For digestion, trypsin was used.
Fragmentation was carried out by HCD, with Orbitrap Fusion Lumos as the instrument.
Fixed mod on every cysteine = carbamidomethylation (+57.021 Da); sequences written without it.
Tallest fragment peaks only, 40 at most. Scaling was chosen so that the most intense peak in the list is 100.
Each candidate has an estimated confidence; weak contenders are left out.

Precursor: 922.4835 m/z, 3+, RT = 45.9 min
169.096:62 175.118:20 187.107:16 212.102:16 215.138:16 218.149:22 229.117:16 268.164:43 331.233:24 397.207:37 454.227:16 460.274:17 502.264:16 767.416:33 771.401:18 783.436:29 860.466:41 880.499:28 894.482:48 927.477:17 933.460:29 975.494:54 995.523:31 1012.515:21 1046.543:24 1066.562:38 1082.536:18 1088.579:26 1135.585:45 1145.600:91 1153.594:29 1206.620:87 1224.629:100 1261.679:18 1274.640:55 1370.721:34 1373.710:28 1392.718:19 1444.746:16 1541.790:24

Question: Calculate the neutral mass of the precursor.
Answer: The expression (m/z − 1.00728) × 3 evaluates to 2764.429 Da.

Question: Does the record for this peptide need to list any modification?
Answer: No reportable modification.

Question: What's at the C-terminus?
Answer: That is lysine (K).

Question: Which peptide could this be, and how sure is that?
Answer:
* IGFAVAHAIDASAPAVEGLDSEALELAK: 99%

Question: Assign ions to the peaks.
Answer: y2 +AK at 218.149, y3 +L at 331.233, y4 +E at 460.274, y8 at 860.466, y9 +D at 975.494, y10 +L at 1088.579, y11 +G at 1145.600, y12 +E at 1274.640, y13 +V at 1373.710, y14 +A at 1444.746, y15 +P at 1541.790, y15^2 at 771.401, b8 at 767.416, b9 +I at 880.499, b10 +D at 995.523, b11 +A at 1066.562, b12 +S at 1153.594, b13 +A at 1224.629, b15 +PA at 1392.718, b12-H2O at 1135.585, b13-H2O at 1206.620, internal AP at 169.096, internal ID at 229.117, internal PAV at 268.164, internal PAVE at 397.207, internal PAVEG at 454.227

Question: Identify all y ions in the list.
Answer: y2, y3, y4, y8, y9, y10, y11, y12, y13, y14 and y15.